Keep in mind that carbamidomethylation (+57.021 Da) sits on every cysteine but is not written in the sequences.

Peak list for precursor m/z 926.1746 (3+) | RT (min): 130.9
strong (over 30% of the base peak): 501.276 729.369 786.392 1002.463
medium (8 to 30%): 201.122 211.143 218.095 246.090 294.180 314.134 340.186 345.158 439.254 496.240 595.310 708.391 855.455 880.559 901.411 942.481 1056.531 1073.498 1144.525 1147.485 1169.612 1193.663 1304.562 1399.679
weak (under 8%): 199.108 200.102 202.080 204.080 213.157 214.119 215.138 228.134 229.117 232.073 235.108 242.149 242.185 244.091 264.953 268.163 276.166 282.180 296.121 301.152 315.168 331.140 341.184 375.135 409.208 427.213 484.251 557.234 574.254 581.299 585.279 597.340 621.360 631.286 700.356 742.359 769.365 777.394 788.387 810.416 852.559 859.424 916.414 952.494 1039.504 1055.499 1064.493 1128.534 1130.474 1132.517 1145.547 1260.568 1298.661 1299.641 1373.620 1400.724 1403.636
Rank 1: KIPIEVSLPTDLATELNSFIVSDFK
Confidence in the match: very high, 99%
Mods: none; Elemental formula: C128H206N28O40; Calculated mass: 2775.4946 Da; Precursor error: +2.6 ppm; Matched intensity: 33%; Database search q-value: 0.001
Identified fragments: 242.185 = b(2), 282.180 = b(5)-H2O++, 294.180 = y(2), 296.121 = internal PTD-H2O, 314.134 = internal PTD, 340.186 = internal PIE, 409.208 = y(3), 427.213 = internal LPTD, 439.254 = internal PIEV, 496.240 = y(4), 595.310 = y(5), 597.340 = b(11)++, 700.356 = y(12)++, 708.391 = y(6), 855.455 = y(7), 880.559 = b(8), 942.481 = y(8), 1039.504 = y(9)-NH3, 1056.531 = y(9), 1169.612 = y(10), 1193.663 = b(11), 1298.661 = y(11)

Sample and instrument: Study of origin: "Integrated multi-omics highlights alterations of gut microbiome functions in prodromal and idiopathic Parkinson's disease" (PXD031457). Sample details: organism: human gut metagenome; material: feces. Proteolysis: trypsin. Instrument of acquisition: Q Exactive HF.